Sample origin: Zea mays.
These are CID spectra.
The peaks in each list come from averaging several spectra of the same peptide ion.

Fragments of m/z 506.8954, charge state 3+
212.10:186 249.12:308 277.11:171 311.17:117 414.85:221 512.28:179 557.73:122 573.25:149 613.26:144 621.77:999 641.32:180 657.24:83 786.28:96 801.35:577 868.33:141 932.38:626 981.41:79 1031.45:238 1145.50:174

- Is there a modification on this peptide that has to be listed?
  Yes, this peptide has carbamidomethylation on C7.

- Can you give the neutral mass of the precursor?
  It is 1517.664 Da, since (m/z − 1.00728) × 3 gives that value.

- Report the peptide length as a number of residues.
  Length: 12 residues.

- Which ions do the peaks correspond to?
  y4 = 512.28 | y5 +E = 641.32 | y6 +C(+57.02) = 801.35 | y7 +M = 932.38 | y8 +V = 1031.45 | y9 +N = 1145.50 | y9^2 = 573.25 | y10^2 +P = 621.77 | y10^3 = 414.85 | b2 +FE = 277.11 | y10-17^2 = 613.26 | a2 = 249.12 | internal PN = 212.10 | internal PNV = 311.17

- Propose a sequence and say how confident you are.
  FEPNVMC(+57.02)EHIDK
Est. probability: 0.99